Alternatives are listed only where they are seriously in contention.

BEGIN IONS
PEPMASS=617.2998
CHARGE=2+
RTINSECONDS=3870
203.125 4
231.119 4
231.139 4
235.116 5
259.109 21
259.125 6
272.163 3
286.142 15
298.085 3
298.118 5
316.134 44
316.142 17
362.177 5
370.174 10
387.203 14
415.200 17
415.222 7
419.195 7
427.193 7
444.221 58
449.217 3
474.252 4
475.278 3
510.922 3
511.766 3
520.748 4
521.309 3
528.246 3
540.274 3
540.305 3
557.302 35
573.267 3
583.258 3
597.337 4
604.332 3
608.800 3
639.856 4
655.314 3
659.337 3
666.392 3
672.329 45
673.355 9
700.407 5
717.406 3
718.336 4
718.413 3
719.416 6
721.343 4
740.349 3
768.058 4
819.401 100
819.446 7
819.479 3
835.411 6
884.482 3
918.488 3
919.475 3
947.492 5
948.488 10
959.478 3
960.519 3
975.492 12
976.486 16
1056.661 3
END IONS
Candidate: [Formyl]-MVGVFDIGPDR
Assignment confidence: 0.90
PTMs: formylation on the N-terminus
Calculated monoisotopic mass: 1232.5860 Da
Mass error: -0.7 ppm
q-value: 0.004
Order taken from the database: M1-V2, P9-R11
Annotated peaks:
819.401 → y7
444.221 → y4
672.329 → y6
316.134 → b3
557.302 → y5
259.109 → b2
415.200 → b4
286.142 → int(DIG)
387.203 → y3
975.492 → y9
370.174 → y3-NH3
427.193 → y4-NH3
419.195 → int(GVFD)
298.118 → b3-H2O
231.119 → a2
540.274 → y5-NH3
655.314 → y6-NH3

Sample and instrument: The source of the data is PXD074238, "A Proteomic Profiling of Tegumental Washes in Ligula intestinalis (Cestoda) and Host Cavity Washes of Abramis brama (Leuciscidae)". The peptides come from proteins digested with trypsin. The measurements were made on timsTOF Pro.